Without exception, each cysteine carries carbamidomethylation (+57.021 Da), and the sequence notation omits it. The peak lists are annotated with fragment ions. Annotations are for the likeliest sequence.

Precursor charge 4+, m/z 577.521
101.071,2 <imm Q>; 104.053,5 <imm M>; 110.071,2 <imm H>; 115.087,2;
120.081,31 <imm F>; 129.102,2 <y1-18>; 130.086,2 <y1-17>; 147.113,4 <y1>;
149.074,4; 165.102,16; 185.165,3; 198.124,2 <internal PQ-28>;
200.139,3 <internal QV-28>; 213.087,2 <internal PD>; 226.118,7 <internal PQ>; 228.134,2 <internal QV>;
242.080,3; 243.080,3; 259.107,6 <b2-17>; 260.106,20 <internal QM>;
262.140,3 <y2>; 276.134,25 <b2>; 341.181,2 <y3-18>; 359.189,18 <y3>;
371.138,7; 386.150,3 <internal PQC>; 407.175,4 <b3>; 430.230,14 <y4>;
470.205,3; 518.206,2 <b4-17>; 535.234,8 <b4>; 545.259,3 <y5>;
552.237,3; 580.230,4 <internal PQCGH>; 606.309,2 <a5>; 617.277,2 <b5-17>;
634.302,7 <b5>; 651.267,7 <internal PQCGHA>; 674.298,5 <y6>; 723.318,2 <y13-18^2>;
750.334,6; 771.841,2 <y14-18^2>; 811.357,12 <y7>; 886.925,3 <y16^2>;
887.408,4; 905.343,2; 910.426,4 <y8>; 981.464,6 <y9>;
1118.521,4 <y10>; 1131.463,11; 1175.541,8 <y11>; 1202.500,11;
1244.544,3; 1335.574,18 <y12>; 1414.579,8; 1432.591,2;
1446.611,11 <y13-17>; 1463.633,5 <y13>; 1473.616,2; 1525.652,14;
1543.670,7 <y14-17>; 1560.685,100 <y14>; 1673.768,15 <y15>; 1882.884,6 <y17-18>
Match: FQMQVLPQCGHAVHEDAPDK - 99%
Modifications: only the fixed ones
Chemical formula: C99H151N29O31S2
Explained intensity: 79%
Residues whose order the peaks leave open: F1-Q2

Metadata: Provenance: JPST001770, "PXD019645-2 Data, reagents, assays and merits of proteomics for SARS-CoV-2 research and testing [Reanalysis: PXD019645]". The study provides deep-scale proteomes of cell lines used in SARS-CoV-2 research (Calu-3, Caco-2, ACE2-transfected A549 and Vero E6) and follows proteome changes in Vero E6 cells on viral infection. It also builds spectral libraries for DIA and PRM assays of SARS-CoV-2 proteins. enzyme=trypsin. The instrument in this experiment was Orbitrap Fusion Lumos.